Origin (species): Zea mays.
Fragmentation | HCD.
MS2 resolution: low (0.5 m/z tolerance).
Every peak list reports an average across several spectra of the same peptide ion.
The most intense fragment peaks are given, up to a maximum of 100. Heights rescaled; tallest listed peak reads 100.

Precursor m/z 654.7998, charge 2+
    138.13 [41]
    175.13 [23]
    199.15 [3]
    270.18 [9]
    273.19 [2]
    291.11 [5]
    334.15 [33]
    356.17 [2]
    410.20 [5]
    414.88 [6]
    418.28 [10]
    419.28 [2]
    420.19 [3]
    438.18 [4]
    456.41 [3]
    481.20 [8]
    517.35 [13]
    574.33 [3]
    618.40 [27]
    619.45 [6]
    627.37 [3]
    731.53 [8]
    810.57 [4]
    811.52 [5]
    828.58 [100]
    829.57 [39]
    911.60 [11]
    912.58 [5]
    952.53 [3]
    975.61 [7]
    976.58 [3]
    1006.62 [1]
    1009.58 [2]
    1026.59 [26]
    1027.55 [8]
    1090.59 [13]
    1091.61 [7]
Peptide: AM(ox)DM(ox)PLTVQDR
How sure: 0.99
Molecular formula: C52H89N15O20S2
Explained intensity: 69%
Bonds covered: 8 of 10
Assignments: y7 at 828.58, y7 iso1 at 829.57, b3 at 334.15, y5 at 618.40, y1 at 175.13, y9 at 1090.59, y4 at 517.35, y3 at 418.28, y6 at 731.53, b4 at 481.20, y9 iso1 at 1091.61, y8 at 975.61, y7^2+ at 414.88, y7-NH3 at 811.52, y7-H2O at 810.57, y8 iso1 at 976.58, y2-NH3 at 273.19, y3 iso1 at 419.28